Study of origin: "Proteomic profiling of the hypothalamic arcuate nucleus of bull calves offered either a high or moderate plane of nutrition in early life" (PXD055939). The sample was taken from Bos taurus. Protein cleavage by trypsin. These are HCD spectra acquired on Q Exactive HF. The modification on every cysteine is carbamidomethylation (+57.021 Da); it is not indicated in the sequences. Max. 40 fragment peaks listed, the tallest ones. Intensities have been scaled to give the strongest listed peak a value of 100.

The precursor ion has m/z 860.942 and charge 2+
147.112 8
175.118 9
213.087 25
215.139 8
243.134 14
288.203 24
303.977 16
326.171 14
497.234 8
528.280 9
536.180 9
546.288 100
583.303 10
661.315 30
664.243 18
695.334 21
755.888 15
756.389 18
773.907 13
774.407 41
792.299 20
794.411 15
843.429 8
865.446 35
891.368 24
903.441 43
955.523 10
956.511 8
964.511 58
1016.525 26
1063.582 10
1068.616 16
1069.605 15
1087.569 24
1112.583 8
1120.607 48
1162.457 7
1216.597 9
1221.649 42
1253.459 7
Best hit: SSPDLTGVVAVYEDLR
Confidence: 0.99
Monoisotopic mass: 1719.8679 Da; Bond coverage: 10 of 15; Protein: Target of myb1 membrane trafficking protein (TOM1, A0A3Q1MAL1); Residues: 130-145; Precursor neutral mass: 1719.869 Da; Order not shown by the fragments: P3-L5, Y12-D14
Peak labels: y(1) = 175.118; y(2) = 288.203; int PDL = 326.171; y(5) = 695.334; y(14)++ = 773.907; y(6) = 794.411; y(7) = 865.446; y(8) = 964.511; y(9) = 1063.582; y(10) = 1120.607; y(11) = 1221.649
Looks chimeric with: M(ox)SDWQGAVDSCLEALEIDPSNTK/3 at m/z 861.39, with y(1) = 147.112; b(4) = 536.180; y(5) = 546.288; y(6) = 661.315; b(5) = 664.243; b(7) = 792.299; b(8) = 891.368; y(8) = 903.441; y(9) = 1016.525; y(10) = 1087.569; b(11) = 1253.459